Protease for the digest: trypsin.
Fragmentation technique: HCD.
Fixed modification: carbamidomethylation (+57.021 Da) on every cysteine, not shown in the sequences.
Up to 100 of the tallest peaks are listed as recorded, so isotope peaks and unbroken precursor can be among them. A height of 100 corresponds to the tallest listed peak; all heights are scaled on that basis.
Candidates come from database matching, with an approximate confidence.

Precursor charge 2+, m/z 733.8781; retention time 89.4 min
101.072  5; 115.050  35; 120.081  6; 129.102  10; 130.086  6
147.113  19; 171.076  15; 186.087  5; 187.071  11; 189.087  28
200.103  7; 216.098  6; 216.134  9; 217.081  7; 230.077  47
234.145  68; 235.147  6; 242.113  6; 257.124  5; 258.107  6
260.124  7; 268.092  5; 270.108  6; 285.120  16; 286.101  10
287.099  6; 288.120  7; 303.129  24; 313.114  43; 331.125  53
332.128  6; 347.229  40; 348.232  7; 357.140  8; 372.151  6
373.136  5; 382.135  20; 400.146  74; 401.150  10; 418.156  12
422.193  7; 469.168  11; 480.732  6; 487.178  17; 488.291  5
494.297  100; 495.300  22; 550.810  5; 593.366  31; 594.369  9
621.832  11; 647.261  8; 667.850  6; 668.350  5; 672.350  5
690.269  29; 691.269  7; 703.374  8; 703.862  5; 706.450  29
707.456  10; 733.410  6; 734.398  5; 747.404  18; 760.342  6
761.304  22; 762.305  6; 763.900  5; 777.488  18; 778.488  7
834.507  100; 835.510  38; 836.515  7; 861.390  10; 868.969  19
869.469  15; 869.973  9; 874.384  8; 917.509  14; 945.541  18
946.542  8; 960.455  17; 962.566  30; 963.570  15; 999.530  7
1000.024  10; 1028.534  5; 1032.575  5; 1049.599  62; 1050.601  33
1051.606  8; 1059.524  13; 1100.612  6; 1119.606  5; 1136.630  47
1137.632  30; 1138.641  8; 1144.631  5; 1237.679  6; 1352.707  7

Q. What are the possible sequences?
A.
- (carb)-ADTSSQGALVFLSK (confidence 99%)

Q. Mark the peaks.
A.
147.113,y1
234.145,y2
347.229,y3
494.297,y4
593.366,y5
706.450,y6
777.488,y7
834.507,y8
962.566,y9
1049.599,y10
1136.630,y11
1237.679,y12
1352.707,y13
115.050,b1
230.077,b2
331.125,b3
418.156,b4
690.269,b7
761.304,b8
874.384,b9
129.102,y1-H2O
130.086,y1-NH3
216.134,y2-H2O
945.541,y9-NH3
1032.575,y10-NH3
1119.606,y11-NH3
667.850,y13-H2O^2+
313.114,b3-H2O
400.146,b4-H2O
487.178,b5-H2O
303.129,a3
171.076,int(TS-H2O)
186.087,int(QG)
189.087,int(TS)
216.098,int(SQ)
217.081,int(DT)
257.124,int(QGA)
101.072,imm(Q)
120.081,imm(F)
235.147,y2 iso1
332.128,b3 iso1
348.232,y3 iso1
401.150,b4-H2O iso1
495.300,y4 iso1
594.369,y5 iso1
668.350,y13-H2O^2+ iso1
691.269,b7 iso1
707.456,y6 iso1
762.305,b8 iso1
778.488,y7 iso1
835.510,y8 iso1
836.515,y8 iso2
946.542,y9-NH3 iso1
963.570,y9 iso1
1050.601,y10 iso1
1051.606,y10 iso2
1137.632,y11 iso1
1138.641,y11 iso2

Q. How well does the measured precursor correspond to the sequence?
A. The calculated value is m/z 733.8779, and the resulting error is +0.3 ppm.

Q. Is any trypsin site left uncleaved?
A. No missed sites.

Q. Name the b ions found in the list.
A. b1, b2, b3, b4, b7, b8 and b9.

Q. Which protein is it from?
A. FMR1-interacting protein NUFIP2 (NUFIP2, Q7Z417), residues 604 to 617.